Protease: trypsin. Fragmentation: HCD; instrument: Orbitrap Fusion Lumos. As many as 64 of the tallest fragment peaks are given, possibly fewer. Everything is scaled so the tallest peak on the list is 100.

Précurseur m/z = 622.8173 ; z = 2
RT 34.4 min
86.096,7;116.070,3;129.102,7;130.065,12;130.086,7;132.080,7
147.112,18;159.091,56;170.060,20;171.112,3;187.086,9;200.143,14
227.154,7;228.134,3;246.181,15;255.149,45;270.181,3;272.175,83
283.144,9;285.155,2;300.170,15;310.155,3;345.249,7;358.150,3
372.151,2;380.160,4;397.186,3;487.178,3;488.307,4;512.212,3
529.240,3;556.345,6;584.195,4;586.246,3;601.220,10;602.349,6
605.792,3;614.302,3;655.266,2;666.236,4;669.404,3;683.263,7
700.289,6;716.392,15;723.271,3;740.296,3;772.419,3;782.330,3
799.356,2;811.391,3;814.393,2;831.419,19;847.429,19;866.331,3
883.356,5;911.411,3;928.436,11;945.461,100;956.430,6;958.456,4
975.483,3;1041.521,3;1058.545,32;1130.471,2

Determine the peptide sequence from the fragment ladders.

The uncharged mass of the precursor at m/z 622.8173 (2+) is 1243.620 Da.

Start at 19.018 (water plus a proton) and follow the y series from the C-terminus:
y1 147.112: +128.094 = K
y2 246.181: +99.069 = V
y3 345.249: +99.068 = V
y4 488.307: +143.058 = E(+14.02)
y5 602.349: +114.042 = N
y6 716.392: +114.043 = N
y7 831.419: +115.027 = D
y8 945.461: +114.042 = N
y9 1058.545: +113.084 = L/I
Last y -> MH+ (whole peptide): 186.08 = W

Starting from a proton (1.007), the b series reads from the N-terminus:
b2 300.170: +299.163 = a gap that fits L/I + W (order open)
b4 529.240: +229.070 = a gap that fits D + N (order open)

The matched sequence, WLNDNNE[+14.0157]VVK, has a theoretical mass of 1243.620 Da. The ladders do not distinguish L from I.

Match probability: 0.90
Peak labels: 86.096 imm(L/I), 129.102 y1-H2O, 130.086 y1-NH3, 147.112 y1, 159.091 imm(W), 228.134 LN internal, 246.181 y2, 272.175 a2, 300.170 b2, 345.249 y3, 372.151 NNE[+14.0157] internal, 397.186 b3-NH3, 487.178 DNNE[+14.0157] internal, 488.307 y4, 512.212 b4-NH3, 529.240 b4, 602.349 y5, 614.302 precursor-NH3^2, 716.392 y6, 740.296 b6-NH3, 814.393 y7-NH3, 831.419 y7, 883.356 b7-NH3, 928.436 y8-NH3, 945.461 y8, 1041.521 y9-NH3, 1058.545 y9